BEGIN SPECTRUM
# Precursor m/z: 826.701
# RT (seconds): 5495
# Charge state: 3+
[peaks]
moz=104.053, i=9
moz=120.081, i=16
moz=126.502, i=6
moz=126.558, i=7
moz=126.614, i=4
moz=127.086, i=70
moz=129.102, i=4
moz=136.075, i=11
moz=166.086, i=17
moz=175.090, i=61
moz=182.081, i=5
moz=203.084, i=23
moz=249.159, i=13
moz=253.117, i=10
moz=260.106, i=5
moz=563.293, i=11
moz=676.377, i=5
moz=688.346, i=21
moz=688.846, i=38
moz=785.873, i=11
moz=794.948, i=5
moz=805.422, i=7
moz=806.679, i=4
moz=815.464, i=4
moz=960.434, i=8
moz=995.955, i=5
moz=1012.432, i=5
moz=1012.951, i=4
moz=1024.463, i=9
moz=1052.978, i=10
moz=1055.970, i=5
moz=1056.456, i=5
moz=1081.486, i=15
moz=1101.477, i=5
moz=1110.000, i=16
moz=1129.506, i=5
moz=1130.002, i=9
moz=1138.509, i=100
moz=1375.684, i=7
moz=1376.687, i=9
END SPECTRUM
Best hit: AMGGGGGASFDRAIEMERGNFGGSF (prob. 99%)
PTMs: none; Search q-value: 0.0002; Protein: Heterogeneous nuclear ribonucleoprotein M (HNRNPM, P52272); Species: Homo sapiens; Order not fixed by the main ion series: A1-M2, S9-D11, R12-E15, M16-G23
Explained peaks: 1138.509 -> y23++, 175.090 -> a2+, 203.084 -> b2+, 166.086 -> y1+, 1110.000 -> y22++, 120.081 -> imm(F), 1081.486 -> y21++, 785.873 -> y14++, 1052.978 -> y20++, 253.117 -> y2+, 104.053 -> imm(M), 1024.463 -> y19++, 1130.002 -> y23-NH3++, 960.434 -> y17++, 260.106 -> b3+, 1101.477 -> y10+, 1129.506 -> y23-H2O++, 995.955 -> y18++
Apparently also in the isolation window: YLPDGSTIEIGPSRF, 2+, precursor 826.42. Ions: 563.293 -> y5+, 676.377 -> y6+, 805.422 -> y7+, 1375.684 -> y13+

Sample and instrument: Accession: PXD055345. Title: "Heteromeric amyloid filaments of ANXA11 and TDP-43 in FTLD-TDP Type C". Sample: Homo sapiens. Conditions of this sample: material: prefrontal cortex, sarkosyl-insoluble filament extract; clinical group: FTLD-TDP type C; extract: sarkosyl-insoluble, chymotrypsin digest; fraction: 4. Proteins were cut into peptides with chymotrypsin. Note that the data were acquired on Q Exactive Plus with HCD fragmentation.